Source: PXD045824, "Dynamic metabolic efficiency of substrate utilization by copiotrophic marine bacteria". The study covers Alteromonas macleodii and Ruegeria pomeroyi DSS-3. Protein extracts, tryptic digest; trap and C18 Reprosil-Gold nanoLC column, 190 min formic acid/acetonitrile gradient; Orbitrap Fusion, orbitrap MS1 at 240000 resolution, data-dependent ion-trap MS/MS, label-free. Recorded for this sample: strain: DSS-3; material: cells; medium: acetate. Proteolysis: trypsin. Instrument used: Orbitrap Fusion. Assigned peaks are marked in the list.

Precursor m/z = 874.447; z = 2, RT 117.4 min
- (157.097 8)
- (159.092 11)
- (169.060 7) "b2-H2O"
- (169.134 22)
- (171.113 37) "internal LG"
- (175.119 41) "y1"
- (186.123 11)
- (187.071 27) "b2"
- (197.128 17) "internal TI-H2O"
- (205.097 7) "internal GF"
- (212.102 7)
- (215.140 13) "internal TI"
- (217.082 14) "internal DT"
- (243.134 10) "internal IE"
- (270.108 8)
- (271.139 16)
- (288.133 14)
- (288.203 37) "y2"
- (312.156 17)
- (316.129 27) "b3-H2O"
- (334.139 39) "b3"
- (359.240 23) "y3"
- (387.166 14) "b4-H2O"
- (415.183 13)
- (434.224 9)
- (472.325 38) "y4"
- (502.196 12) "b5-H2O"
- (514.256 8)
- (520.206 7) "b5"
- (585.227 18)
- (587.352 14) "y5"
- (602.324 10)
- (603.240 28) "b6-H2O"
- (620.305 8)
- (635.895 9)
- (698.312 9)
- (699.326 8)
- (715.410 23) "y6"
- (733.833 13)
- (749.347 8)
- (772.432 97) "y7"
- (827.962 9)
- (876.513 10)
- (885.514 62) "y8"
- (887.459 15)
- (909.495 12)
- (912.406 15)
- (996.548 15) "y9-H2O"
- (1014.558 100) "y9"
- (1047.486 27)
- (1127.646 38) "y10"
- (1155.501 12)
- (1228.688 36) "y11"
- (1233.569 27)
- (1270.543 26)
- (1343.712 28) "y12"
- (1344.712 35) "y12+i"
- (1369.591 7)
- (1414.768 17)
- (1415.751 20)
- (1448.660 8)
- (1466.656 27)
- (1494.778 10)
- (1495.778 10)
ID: EGFADTIELGQDIALR (prob. 99%)
Share of listed intensity explained: 64%; Backbone bonds with an ion: 14 of 15; Organism: Ruegeria pomeroyi; Precursor neutral mass: 1746.879 Da; Stretches of unproven order: E1-G2